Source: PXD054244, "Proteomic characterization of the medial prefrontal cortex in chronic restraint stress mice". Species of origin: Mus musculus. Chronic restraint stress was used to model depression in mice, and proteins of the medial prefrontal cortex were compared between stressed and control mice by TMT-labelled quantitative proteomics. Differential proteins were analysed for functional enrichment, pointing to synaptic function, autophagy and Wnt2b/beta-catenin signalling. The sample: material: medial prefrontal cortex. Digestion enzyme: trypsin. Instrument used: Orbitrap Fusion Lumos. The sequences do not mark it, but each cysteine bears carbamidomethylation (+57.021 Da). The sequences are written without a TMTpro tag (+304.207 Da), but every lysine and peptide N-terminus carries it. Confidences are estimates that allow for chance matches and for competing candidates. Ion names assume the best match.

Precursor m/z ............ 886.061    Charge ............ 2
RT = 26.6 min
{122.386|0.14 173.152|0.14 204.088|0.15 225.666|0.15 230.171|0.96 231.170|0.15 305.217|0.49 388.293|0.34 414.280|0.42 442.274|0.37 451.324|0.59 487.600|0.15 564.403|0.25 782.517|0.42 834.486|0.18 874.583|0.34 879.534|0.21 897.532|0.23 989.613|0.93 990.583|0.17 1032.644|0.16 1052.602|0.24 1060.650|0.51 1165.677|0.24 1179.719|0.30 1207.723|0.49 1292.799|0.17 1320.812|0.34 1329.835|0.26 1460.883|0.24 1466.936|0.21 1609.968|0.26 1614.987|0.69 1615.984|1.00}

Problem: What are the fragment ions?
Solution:
ion	m/z
y1 +K	451.32
y2 +L	564.40
y4 +AF	782.52
y5 +D	897.53
y6 +K	1329.84
b1 +H	442.27
b2 +K	874.58
b3 +D	989.61
b4 +A	1060.65
b5 +F	1207.72
b6 +L	1320.81
y5-H2O	879.53
a1	414.28
a5	1179.72
intact tag	305.22

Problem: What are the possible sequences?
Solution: HKDAFLK, confident

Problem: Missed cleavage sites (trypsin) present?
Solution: Missed cleavage count: 1; located after K2.

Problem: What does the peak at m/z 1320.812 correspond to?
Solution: For m/z 1320.812, the assignment is b6: the first 6 residues (HKDAFL), charge 1+.